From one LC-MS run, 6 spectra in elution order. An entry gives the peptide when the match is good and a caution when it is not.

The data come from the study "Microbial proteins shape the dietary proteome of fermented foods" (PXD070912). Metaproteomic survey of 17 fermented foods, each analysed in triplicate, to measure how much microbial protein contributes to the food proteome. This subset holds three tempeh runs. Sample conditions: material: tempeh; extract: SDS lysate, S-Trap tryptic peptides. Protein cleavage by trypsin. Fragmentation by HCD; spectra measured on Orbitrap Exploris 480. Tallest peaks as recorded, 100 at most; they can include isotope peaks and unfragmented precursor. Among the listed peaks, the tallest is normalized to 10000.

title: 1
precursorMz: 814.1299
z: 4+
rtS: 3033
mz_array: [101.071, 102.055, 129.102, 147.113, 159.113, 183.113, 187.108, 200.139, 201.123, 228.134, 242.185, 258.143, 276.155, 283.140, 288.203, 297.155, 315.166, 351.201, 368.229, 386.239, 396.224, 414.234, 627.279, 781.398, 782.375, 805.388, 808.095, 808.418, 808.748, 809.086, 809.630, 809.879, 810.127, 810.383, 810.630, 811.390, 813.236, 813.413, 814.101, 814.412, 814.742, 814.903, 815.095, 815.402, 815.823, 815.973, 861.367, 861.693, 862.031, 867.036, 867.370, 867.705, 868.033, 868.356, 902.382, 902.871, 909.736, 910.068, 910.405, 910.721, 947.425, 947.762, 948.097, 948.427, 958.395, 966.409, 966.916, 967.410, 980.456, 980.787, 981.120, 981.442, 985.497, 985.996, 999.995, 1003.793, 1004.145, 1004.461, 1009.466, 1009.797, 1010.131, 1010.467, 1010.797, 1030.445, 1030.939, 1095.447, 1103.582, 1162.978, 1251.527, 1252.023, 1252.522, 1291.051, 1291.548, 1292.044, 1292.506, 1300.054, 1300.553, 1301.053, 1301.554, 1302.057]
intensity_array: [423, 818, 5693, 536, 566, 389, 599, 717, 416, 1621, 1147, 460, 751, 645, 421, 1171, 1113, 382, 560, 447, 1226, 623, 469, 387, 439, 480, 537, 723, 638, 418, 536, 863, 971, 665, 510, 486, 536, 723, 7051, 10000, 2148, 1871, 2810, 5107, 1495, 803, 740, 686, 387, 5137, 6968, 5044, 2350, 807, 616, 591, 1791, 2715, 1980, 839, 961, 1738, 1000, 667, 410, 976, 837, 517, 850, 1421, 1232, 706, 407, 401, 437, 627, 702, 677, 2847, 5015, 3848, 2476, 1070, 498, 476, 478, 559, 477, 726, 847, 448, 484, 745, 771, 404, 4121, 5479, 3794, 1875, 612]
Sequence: GGLSVIKPPTDEQQQRPQEEEEEEEDEK (near certain, 99%)
Calculated mass: 3252.4906 Da
Annotation:
147.113  y1 +K
276.155  y2 +E
902.382  y14^2
966.409  y15^2 +Q
1030.445  y16^2 +Q
1251.527  y20^2
1300.054  y21^2 +P
867.036  y21^3
909.736  y22^3 +K
947.425  y23^3 +I
980.456  y24^3 +V
1009.466  y25^3 +S
228.134  b3 +GGL
315.166  b4 +S
414.234  b5 +V
129.102  y1-H2O
258.143  y2-H2O
1291.051  y21-H2O^2
297.155  b4-H2O
396.224  b5-H2O
368.229  b8-NH3^2
781.398  b15-NH3^2
200.139  a3
386.239  a5
809.630  precursor-H2O^4
809.879  precursor-NH3^4
159.113  int. SV-CO
183.113  int. LS-H2O
187.108  int. SV
201.123  int. LS
242.185  int. IK
101.071  imm Q
102.055  imm E
810.127  precursor-NH3^4+i
810.383  precursor-NH3^4+2i
810.630  precursor-NH3^4+3i
867.370  y21^3+i
867.705  y21^3+2i
868.033  y21^3+3i
910.068  y22^3+i
910.405  y22^3+2i
947.762  y23^3+i
948.097  y23^3+2i
948.427  y23^3+3i
966.916  y15^2+i
967.410  y15^2+2i
980.787  y24^3+i
981.120  y24^3+2i
1009.797  y25^3+i
1010.131  y25^3+2i
1010.467  y25^3+3i
1030.939  y16^2+i
1252.023  y20^2+i
1252.522  y20^2+2i
1291.548  y21-H2O^2+i
1292.044  y21-H2O^2+2i
1300.553  y21^2+i
1301.053  y21^2+2i
1301.554  y21^2+3i

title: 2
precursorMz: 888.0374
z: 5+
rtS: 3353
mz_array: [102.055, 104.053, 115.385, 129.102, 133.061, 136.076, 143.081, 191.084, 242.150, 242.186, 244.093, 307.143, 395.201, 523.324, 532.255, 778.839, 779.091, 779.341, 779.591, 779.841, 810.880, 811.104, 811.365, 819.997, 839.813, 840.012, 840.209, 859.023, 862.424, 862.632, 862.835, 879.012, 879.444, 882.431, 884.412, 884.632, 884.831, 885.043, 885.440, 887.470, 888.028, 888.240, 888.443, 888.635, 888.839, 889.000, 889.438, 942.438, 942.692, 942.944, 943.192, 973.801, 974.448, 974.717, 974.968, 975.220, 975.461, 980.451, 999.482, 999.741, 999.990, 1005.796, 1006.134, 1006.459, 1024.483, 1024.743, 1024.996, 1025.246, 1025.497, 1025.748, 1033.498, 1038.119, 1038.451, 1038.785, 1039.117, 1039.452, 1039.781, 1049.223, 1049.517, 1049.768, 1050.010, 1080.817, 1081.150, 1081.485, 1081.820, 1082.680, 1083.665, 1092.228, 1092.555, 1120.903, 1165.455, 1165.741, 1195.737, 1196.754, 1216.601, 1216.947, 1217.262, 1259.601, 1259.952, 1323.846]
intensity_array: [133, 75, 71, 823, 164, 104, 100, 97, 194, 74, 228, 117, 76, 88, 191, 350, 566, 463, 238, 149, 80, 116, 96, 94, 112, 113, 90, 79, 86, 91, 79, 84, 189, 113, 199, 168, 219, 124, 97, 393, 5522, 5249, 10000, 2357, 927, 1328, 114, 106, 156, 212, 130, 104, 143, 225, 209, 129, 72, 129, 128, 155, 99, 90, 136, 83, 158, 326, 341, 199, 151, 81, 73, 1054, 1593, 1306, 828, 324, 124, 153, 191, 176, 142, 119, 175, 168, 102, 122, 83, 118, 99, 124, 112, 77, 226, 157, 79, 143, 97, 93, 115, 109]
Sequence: GAIVTVKGGLSVIKPPTDEQQQRPQEEEEEEEDEKPQC(cam)K as its M+1 isotope (likely, 80%); alternatively anything else (long shot, 20%)
Annotation:
307.143  y2 +C(cam)K
532.255  y4 +PQ
395.201  y6^2 +EK
1038.119  y25^3
1080.817  y26^3 +K
242.150  b3 +GAI
1195.737  b13
1323.846  b14 +K
129.102  y1-H2O
523.324  b6-H2O
102.055  imm E
1038.451  y25^3+i
1038.785  y25^3+2i
1039.117  y25^3+3i
1081.150  y26^3+i
1081.485  y26^3+2i
1081.820  y26^3+3i

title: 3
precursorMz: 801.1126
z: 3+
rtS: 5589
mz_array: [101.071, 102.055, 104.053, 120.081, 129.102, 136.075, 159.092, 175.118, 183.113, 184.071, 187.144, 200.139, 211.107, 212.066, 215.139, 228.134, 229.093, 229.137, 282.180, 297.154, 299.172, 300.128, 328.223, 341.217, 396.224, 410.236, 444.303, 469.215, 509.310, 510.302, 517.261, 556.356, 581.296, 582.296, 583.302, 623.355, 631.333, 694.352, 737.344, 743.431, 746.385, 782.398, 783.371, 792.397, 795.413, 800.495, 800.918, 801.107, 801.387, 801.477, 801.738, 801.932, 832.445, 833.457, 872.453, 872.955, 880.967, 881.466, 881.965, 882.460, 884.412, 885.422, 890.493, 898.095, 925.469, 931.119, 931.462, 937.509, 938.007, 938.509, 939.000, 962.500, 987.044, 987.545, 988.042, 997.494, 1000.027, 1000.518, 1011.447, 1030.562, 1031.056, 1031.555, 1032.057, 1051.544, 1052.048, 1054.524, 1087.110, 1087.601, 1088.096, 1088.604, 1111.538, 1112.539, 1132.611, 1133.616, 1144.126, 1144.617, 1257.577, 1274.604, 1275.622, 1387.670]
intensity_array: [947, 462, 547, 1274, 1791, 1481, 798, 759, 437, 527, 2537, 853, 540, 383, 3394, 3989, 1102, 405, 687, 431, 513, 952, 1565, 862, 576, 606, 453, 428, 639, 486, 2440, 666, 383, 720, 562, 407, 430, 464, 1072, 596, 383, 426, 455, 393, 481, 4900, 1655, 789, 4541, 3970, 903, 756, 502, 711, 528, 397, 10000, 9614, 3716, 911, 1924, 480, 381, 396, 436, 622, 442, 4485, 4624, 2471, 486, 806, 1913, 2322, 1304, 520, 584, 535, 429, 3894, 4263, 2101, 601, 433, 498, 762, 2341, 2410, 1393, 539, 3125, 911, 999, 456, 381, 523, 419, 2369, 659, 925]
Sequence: LNLSVLPTTTIGSFPQTADLRR as its M+1 isotope (very likely, 90%)
Calculated mass: 2399.3173 Da
Annotation:
175.118  y1 +R
444.303  y3 +LR
832.445  y15^2
880.967  y16^2 +P
937.509  y17^2 +L
987.044  y18^2 +V
1030.562  y19^2 +S
1087.110  y20^2 +L
1144.126  y21^2 +N
228.134  b2 +LN
341.217  b3 +L
872.453  y16-NH3^2
211.107  b2-NH3
410.236  b4-H2O
509.310  b5-H2O
200.139  a2
187.144  int. TI-CO
215.139  int. TI
101.071  imm Q
120.081  imm F
229.137  b2+i
872.955  y16-NH3^2+i
881.466  y16^2+i
881.965  y16^2+2i
882.460  y16^2+3i
938.007  y17^2+i
938.509  y17^2+2i
987.545  y18^2+i
988.042  y18^2+2i
1031.056  y19^2+i
1031.555  y19^2+2i
1032.057  y19^2+3i

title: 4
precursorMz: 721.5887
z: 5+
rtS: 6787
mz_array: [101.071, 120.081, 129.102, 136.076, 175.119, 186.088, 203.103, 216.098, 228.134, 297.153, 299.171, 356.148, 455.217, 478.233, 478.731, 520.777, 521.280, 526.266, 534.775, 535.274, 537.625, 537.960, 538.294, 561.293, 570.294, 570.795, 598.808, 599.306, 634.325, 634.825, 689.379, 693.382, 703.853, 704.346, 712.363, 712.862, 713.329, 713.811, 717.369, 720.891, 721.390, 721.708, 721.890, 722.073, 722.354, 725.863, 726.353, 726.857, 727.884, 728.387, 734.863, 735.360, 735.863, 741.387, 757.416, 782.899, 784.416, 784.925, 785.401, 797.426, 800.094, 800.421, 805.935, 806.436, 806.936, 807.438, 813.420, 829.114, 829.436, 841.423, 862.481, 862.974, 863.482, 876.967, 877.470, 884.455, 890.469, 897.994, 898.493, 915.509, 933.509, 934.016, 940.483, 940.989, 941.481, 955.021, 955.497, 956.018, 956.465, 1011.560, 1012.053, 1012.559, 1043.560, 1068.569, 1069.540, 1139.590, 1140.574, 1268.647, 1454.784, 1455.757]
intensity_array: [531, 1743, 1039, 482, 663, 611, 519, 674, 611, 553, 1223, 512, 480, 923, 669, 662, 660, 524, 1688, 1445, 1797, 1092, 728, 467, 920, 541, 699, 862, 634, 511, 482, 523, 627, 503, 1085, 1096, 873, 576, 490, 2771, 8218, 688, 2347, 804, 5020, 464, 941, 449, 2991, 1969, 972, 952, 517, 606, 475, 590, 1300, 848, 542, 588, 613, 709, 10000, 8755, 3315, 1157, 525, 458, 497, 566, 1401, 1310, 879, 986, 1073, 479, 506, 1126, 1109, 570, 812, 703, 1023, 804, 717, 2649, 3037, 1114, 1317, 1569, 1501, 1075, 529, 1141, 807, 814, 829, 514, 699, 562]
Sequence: TNDRPSIGNLAGANSLLNALPEEVIQQT(-h2o)FNLRR (long shot, 25%); alternatively TNDRPSIGNLAGANSLLNALPEE(-h2o)VIQQTFNLRR (long shot, 10%); alternatively anything else (likely, 65%)
Annotation for the leading candidate:
175.119  y1 +R
693.382  y11^2
955.497  y16^2
216.098  b2 +TN
841.423  b8
478.233  b9^2 +N
534.775  b10^2 +L
1139.590  b11 +A
570.294  b11^2
598.808  b12^2 +G
634.325  b13^2 +A
734.863  b15^2 +NS
940.483  b19^2
797.426  y13-H2O^2
526.266  b10-NH3^2
561.293  b11-H2O^2
725.863  b15-H2O^2
726.353  b15-NH3^2
782.899  b16-NH3^2
813.420  a8
299.171  int. NLA
356.148  int. PEE
455.217  int. PEEV
101.071  imm Q
120.081  imm F
478.731  b9^2+i
535.274  b10^2+i
570.795  b11^2+i
599.306  b12^2+i
634.825  b13^2+i
726.857  b15-NH3^2+i
735.360  b15^2+i
735.863  b15^2+2i
940.989  b19^2+i

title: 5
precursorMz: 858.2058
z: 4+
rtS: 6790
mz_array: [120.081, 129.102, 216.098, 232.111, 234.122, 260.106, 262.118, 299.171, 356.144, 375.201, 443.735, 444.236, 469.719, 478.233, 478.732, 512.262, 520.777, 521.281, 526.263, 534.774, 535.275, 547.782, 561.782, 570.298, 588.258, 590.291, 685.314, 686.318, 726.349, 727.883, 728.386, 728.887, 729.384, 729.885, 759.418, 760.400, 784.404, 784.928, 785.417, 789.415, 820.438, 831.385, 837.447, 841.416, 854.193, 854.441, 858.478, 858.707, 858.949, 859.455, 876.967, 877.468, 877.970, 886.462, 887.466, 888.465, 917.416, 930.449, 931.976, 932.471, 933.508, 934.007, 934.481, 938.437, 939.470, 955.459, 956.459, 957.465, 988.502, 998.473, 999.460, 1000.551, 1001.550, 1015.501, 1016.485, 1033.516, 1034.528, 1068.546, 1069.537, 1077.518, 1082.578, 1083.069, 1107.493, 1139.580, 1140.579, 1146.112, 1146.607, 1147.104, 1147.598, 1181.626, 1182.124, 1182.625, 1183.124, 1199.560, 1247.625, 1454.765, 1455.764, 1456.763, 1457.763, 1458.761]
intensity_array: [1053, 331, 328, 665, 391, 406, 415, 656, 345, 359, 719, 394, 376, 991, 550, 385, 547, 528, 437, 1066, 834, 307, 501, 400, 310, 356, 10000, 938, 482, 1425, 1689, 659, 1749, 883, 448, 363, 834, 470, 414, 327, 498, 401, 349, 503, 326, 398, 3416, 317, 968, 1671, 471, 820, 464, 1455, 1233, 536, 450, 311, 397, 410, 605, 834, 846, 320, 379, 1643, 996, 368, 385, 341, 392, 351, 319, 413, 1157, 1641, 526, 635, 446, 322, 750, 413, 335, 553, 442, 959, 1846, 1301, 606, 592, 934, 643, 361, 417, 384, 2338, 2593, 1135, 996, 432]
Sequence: TNDRPSIGNLAGAN(-nh3)SLLNALPEEVIQHTFNLK (toss-up, 40%); alternatively anything else (toss-up, 60%)
Annotation:
759.418  y6
1000.551  y8 +IQ
1454.765  y12
727.883  y12^2
876.967  y15^2 +NAL
933.508  y16^2 +L
1146.112  y21^2
1181.626  y22^2 +A
216.098  b2 +TN
784.404  b7
841.416  b8 +G
955.459  b9 +N
478.233  b9^2
1068.546  b10 +L
534.774  b10^2
1139.580  b11 +A
570.298  b11^2
726.349  b15^2
931.976  b19^2
988.502  b20^2 +L
129.102  y1-H2O
938.437  b9-NH3
469.719  b9-NH3^2
526.263  b10-NH3^2
561.782  b11-NH3^2
590.291  b12-NH3^2
299.171  int. NLA
356.144  int. PEE
375.201  int. FNL
120.081  imm F
478.732  b9^2+i
535.275  b10^2+i
728.386  y12^2+i
728.887  y12^2+2i
877.468  y15^2+i
877.970  y15^2+2i
932.471  b19^2+i
934.007  y16^2+i
956.459  b9+i
957.465  b9+2i
1001.550  y8+i
1140.579  b11+i
1146.607  y21^2+i
1147.104  y21^2+2i
1147.598  y21^2+3i
1182.124  y22^2+i
1182.625  y22^2+2i
1183.124  y22^2+3i
1455.764  y12+i
1456.763  y12+2i
1457.763  y12+3i

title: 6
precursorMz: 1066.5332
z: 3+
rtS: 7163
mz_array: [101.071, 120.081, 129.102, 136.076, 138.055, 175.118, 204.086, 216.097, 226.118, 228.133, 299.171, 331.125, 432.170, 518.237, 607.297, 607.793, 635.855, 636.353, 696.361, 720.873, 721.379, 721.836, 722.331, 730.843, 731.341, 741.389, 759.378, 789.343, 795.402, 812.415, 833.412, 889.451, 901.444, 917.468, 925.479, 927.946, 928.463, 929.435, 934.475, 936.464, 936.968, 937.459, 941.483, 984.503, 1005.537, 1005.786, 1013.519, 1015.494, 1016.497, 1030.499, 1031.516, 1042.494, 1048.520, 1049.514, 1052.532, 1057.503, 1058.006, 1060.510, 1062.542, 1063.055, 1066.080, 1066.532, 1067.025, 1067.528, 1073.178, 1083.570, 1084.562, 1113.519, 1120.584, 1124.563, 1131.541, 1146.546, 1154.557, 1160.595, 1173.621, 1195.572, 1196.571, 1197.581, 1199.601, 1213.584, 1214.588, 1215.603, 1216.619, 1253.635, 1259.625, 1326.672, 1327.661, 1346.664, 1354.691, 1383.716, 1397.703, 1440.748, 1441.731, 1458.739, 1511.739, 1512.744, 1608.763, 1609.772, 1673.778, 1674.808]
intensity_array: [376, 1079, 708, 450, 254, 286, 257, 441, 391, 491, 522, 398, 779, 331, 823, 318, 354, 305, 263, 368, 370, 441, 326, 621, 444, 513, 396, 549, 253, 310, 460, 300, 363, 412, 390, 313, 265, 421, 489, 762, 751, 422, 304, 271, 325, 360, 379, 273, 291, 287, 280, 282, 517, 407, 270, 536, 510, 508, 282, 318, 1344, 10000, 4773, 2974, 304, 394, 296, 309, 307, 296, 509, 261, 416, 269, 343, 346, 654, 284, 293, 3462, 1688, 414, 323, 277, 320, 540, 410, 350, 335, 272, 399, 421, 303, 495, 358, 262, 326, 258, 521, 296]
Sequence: TNDTPM(ox)IGTLAGANSLLNALPEEVIQHTFN (very likely, 85%); alternatively TNDTP(ox)MIGTLAGANSLLNALPEEVIQHTFN (long shot, 5%)
Calculated mass: 3196.5710 Da
Annotation for the leading candidate:
518.237  y4
759.378  y6 +IQ
1213.584  y10
607.297  y10^2
1326.672  y11 +L
1397.703  y12 +A
1511.739  y13 +N
1005.537  y18^2
1383.716  y26^2
216.097  b2 +TN
331.125  b3 +D
432.170  b4 +T
789.343  b7 +PM(ox)I
1060.510  b10 +GTL
1131.541  b11 +A
1195.572  y10-H2O
1196.571  y10-NH3
1042.494  b10-H2O
1113.519  b11-H2O
1124.563  b12-CH4SO
1066.532  precursor^3
299.171  int. LNA
696.361  int. PEEVIQ
101.071  imm Q
120.081  imm F
607.793  y10^2+i
1197.581  y10-NH3+i
1214.588  y10+i
1512.744  y13+i